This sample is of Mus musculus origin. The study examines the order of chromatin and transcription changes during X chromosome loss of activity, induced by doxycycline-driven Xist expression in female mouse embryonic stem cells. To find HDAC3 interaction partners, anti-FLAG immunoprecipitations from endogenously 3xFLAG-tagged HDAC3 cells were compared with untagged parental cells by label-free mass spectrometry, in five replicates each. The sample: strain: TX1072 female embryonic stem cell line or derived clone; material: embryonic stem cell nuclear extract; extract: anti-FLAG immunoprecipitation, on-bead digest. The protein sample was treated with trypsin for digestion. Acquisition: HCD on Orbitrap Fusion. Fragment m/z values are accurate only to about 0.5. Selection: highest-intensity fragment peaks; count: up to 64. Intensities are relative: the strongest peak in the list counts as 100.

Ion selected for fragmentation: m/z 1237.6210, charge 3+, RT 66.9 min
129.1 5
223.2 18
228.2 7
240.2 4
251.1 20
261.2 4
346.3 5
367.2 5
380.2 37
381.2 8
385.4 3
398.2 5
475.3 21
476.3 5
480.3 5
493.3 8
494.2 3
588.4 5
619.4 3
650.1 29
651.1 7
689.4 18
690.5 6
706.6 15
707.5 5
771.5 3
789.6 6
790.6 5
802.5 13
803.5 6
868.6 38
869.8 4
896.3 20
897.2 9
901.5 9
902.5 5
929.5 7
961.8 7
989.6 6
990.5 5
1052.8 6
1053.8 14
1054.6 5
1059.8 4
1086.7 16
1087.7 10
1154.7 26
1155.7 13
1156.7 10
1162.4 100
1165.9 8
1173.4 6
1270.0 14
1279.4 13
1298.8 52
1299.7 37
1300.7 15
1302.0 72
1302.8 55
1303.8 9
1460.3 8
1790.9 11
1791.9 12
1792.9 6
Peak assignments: y1-18 (129.1), y4^2 (223.2), b2 (228.2), y3 (346.3), b5 (619.4), b6-17 (689.4), b6-17 isotope (690.5), b6 (706.6), b6 isotope (707.5), y8 (929.5), y10 (1154.7), y10 isotope (1155.7), b20^2 (1173.4), b22-18^2 (1270.0), b22^2 (1279.4)
ID: INPYMSSPCHIEMILTEKEQIVPKPEEEVAQK - 0.90
Mods: none; Precursor error: +0.2 ppm; Intensity explained: 17%; Bond coverage: 8 of 31; Measured neutral mass: 3709.841 Da; Order not fixed by the main ion series: I1-N2, P3-M5, S7-Q20, I21-V22, P23-K24, P25-E28, A30-K32